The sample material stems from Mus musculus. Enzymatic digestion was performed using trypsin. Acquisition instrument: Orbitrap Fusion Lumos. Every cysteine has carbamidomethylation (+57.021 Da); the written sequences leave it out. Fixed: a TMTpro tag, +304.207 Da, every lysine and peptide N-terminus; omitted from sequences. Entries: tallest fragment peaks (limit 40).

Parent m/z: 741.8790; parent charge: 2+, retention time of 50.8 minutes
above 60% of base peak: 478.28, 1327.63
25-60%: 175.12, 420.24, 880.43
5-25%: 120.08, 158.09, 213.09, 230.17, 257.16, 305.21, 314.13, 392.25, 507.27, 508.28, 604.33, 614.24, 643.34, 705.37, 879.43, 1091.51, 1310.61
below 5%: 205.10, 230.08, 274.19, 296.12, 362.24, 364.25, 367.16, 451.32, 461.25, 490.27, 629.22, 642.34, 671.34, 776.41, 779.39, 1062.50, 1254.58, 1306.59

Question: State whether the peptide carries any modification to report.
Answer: No, there is none to report.

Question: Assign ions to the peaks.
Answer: 175.12 is y1 +R, 274.19 is y2 +V, 478.28 is y4 +GF, 879.43 is y8, 1091.51 is y10 +PD, 392.25 is b1 +S, 604.33 is b3 +PD, 705.37 is b4 +T, 776.41 is b5 +A, 1062.50 is b8 +NDG, 158.09 is y1-NH3, 257.16 is y2-NH3, 461.25 is y4-NH3, 364.25 is a1, 205.10 is int(GF), 213.09 is int(PD), 230.08 is int(ND), 296.12 is int(PDT-H2O), 314.13 is int(PDT), 614.24 is int(PDTAND), 120.08 is imm F, 305.21 is whole tag

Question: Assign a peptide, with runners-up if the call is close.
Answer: SPDTANDGFVR
Probability correct: 99%

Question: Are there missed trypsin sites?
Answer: None were missed.

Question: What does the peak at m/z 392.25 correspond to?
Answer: You are looking at b1 at m/z 392.25, which corresponds to the first residue (S), charge 1+.

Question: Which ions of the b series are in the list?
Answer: b1, b3, b4, b5 and b8.

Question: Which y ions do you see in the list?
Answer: y1, y2, y4, y8 and y10.